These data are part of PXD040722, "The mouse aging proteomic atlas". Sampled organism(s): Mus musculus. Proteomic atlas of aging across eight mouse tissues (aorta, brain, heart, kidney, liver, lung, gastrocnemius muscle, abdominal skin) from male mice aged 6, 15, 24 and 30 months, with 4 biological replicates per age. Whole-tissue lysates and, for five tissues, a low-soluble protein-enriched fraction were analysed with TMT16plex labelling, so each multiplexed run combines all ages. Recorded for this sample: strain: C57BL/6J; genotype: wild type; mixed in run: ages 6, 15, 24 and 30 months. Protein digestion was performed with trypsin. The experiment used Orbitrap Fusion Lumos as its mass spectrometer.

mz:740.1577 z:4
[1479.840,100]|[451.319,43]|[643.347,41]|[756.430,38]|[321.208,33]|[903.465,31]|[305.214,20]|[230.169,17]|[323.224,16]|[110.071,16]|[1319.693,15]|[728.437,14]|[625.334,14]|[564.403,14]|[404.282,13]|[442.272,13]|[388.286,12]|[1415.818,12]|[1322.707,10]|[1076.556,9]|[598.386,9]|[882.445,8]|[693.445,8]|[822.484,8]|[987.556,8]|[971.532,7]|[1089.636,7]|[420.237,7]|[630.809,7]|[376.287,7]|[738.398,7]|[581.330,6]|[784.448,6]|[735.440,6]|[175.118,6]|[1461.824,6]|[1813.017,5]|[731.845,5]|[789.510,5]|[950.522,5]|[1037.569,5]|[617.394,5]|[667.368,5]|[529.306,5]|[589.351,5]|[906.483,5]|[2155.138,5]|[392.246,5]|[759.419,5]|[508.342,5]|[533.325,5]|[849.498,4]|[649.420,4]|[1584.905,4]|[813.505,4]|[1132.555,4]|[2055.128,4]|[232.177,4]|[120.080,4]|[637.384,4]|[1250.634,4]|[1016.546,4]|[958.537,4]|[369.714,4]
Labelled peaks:
m/z 451.319: y1 +K[+304.2071]
m/z 564.403: y2 +I
m/z 693.445: y3 +E
m/z 822.484: y4 +E
m/z 1037.569: y6 +SQ
m/z 735.440: y7++ +K[+304.2071]
m/z 1584.905: y8 +D
m/z 849.498: y9++ +L
m/z 1813.017: y10 +D
m/z 971.532: y11++ +E
m/z 2055.128: y12 +L
m/z 442.272: b1 +[+304.2071]-H
m/z 529.306: b2 +S
m/z 643.347: b3 +N
m/z 756.430: b4 +L
m/z 903.465: b5 +M[+15.9949]
m/z 1016.546: b6 +L
m/z 630.809: b8++ +ED
m/z 784.448: y8-NH3++
m/z 625.334: b3-H2O
m/z 369.714: b4-H2O++
m/z 728.437: a4
m/z 110.071: H immonium
m/z 305.214: whole tag
Assignment: [+304.2071]-HSNLM[+15.9949]LEDLDK[+304.2071]SQEEIK[+304.2071] (99%)
Modified residues: a TMTpro tag on the N-terminus, oxidation on M5, a TMTpro tag on K11 and a TMTpro tag on K17; Elemental formula: C109[13C]21H216N26[15N]6O42S; Mass error: +0.7 ppm; Cleavages seen: 15 of 16; From protein: Protein 4.1 (Epb41, P48193); Protein positions: 657-673